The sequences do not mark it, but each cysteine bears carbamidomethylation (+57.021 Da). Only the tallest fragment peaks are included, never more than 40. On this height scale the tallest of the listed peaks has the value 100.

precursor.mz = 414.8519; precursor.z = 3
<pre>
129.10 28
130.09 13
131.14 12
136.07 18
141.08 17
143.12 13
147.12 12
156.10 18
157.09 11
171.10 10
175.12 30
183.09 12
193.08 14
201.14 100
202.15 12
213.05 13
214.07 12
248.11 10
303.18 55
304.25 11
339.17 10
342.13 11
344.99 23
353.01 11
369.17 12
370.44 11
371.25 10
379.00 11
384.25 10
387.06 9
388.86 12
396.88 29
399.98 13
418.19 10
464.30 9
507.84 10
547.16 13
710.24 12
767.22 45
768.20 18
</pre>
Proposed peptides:
1. DISCGYEDKR (99%)
PTMs: only the fixed ones
Chemical formula: C50H79N15O20S
Monoisotopic mass: 1241.5347 Da
Precursor mass error: -0.6 ppm
Bonds covered: 8 of 9
Order taken from the database: D1-I2
Fragment annotation: y1 175.12; y2 303.18; y3 418.19; y4 547.16; y5 710.24; y6 767.22; y6++ 384.25; y7++ 464.30; y8++ 507.84; a2 201.14; imm Y 136.07; y6 13C 768.20

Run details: Sample: Plasmodium berghei anka. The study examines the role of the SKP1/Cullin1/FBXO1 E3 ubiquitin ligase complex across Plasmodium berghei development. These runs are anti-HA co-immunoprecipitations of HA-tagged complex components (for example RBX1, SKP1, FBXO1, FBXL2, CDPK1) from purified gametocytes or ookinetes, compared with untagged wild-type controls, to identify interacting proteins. Experimental condition: strain: ANKA; extract: anti-HA co-immunoprecipitation. Fragments were measured at unit resolution, so match them within 0.5 m/z.